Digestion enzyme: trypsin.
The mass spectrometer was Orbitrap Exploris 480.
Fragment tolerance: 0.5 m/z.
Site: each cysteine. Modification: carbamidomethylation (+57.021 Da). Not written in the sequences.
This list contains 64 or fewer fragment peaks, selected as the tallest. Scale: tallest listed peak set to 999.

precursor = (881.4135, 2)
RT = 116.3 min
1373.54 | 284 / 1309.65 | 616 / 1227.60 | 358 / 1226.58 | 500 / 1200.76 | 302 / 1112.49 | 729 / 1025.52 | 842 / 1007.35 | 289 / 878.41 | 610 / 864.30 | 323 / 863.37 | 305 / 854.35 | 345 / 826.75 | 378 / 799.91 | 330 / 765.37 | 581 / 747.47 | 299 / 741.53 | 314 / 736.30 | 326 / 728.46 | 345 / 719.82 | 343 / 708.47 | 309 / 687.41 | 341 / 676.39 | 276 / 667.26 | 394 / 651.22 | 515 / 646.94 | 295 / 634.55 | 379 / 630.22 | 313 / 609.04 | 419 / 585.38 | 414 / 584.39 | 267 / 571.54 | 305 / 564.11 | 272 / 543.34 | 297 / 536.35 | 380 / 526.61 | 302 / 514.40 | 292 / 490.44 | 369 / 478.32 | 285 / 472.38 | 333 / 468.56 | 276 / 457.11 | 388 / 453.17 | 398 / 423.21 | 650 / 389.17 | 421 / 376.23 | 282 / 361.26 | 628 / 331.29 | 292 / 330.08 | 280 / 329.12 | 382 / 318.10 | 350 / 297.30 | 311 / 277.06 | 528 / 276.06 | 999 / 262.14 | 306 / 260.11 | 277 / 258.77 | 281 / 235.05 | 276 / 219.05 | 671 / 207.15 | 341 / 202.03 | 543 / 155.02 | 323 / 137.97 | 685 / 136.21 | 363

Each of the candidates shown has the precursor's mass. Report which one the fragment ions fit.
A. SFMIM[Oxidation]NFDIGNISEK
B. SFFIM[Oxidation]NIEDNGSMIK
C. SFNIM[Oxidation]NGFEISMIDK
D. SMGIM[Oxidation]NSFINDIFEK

Best fit: D
b and y ions with a match: 3 for A, 5 for B, 4 for C and 13 for D.

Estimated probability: 0.99
Peak identities:
276.06  b3 or y2
1025.52  y8
1112.49  y9
219.05  b2
423.21  y3
878.41  y7
765.37  y6
651.22  y5
1226.58  y10
389.17  b4
536.35  y4
1227.60  y10 iso1
687.41  y11(2+)
1373.54  y11